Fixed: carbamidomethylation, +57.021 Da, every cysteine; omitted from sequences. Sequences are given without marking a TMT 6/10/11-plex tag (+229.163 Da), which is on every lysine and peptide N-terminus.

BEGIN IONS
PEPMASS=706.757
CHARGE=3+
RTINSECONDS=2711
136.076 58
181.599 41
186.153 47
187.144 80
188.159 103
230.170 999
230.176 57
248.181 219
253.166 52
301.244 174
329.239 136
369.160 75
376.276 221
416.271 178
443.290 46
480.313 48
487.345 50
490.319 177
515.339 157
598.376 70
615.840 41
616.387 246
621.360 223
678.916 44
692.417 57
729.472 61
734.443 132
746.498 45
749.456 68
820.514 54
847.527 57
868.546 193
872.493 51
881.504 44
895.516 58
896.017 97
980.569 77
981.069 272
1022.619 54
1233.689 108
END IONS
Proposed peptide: VSVTIRPGMTLLMNK, very strong
Formula: C88[13C]8H170N22[15N]2O24S2
Matched intensity: 71%
Bonds covered: 11 of 14
Protein: D-dopachrome decarboxylase (Ddt, P80254)
Residues: 38-52
Organism: Rattus norvegicus
Peak annotations: 230.170 is intact tag, 301.244 is a1, 329.239 is b1, 376.276 is y1, 416.271 is b2, 443.290 is b6(2+), 487.345 is a3, 490.319 is y2, 515.339 is b3, 598.376 is b4-18, 616.387 is b4, 621.360 is y3, 729.472 is b5, 734.443 is y4, 749.456 is b12(2+), 847.527 is y5, 868.546 is b6-17, 895.516 is y14(2+), 896.017 is y14(2+) isotope, 1022.619 is b8-17, 1233.689 is y9

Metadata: Origin (species): Rattus norvegicus. Sample details: material: whole brain. The peptides result from digestion with trypsin. Mass spectrometer Orbitrap Fusion, fragmentation HCD.